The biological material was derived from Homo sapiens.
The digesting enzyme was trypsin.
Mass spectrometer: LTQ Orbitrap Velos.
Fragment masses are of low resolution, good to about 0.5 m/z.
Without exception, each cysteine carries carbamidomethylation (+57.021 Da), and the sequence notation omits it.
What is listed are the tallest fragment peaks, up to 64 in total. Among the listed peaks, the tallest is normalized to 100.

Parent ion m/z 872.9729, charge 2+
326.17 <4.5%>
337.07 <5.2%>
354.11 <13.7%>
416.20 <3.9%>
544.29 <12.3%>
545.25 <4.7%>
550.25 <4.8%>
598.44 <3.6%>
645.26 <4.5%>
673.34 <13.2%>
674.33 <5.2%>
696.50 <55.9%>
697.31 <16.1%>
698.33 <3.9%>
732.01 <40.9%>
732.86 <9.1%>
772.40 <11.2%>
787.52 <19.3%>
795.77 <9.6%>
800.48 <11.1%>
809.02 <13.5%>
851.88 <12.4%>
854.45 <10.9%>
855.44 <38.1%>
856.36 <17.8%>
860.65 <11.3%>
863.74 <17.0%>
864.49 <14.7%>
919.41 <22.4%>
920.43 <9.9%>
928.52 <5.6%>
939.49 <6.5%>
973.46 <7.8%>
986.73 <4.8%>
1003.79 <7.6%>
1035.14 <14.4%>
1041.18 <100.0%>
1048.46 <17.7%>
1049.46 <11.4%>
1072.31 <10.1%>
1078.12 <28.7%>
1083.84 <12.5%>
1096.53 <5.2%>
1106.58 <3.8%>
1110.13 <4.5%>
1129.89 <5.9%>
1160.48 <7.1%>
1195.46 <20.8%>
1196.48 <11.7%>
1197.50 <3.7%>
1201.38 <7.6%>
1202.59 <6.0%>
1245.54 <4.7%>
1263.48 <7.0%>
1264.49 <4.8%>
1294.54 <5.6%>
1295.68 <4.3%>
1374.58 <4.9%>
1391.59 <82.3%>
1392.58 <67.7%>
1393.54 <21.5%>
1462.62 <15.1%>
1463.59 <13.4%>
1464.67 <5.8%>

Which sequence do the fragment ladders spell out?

Given a precursor m/z of 872.9729 and a charge of 2+, the neutral mass equals 1743.931 Da.

y ions: C-terminus first, starting mass water plus a proton (19.018):
y? 416.20: +397.18 = an unread stretch
y? 544.29: +128.09 = K/Q
y? 673.34: +129.05 = E
y? 772.40: +99.06 = V
y? 919.41: +147.01 = F
y? 1048.46: +129.05 = E
y? 1195.46: +147.00 = F
y? 1294.54: +99.08 = V
y? 1391.59: +97.05 = P
y? 1462.62: +71.03 = A
Last y ion to whole peptide (MH+): 282.32 = an unread stretch

b fragments, read from the N-terminus, starting with one proton (1.007):
b? 354.11: +353.10 = an unread stretch
b? 550.25: +196.14 = possibly P + V
b? 697.31: +147.06 = F
b? 973.46: +276.15 = possibly E + F, or E + M(+15.99), or L/I + Y
b? 1072.31: +98.85 = V
b? 1201.38: +129.07 = E

Together the steps give {282.32}APVFEFVE(K/Q){397.18}, with each open stretch written as its mass.

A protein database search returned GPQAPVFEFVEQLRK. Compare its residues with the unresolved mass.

GPQ accounts for the 282.32 gap (calc. 282.133).
LRK accounts for the 397.18 gap (calc. 397.280).
The whole peptide comes to 1743.931 Da, against 1743.931 measured.

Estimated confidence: almost certain
Peak annotations: 416.20 = y3 +LRK, 544.29 = y4 +Q, 673.34 = y5 +E, 772.40 = y6 +V, 919.41 = y7 +F, 1048.46 = y8 +E, 1195.46 = y9 +F, 598.44 = y9^2, 1294.54 = y10 +V, 1391.59 = y11 +P, 696.50 = y11^2, 1462.62 = y12 +A, 732.01 = y12^2, 795.77 = y13^2 +Q, 354.11 = b4, 550.25 = b6 +PV, 697.31 = b7 +F, 973.46 = b9 +EF, 1072.31 = b10 +V, 1201.38 = b11 +E, 1374.58 = y11-17, 337.07 = b4-17, 326.17 = a4, 863.74 = prec-18^2, 545.25 = y4 M+1, 674.33 = y5 M+1, 698.33 = b7 M+1, 920.43 = y7 M+1, 1049.46 = y8 M+1, 1196.48 = y9 M+1, 1295.68 = y10 M+1, 1392.58 = y11 M+1, 1463.59 = y12 M+1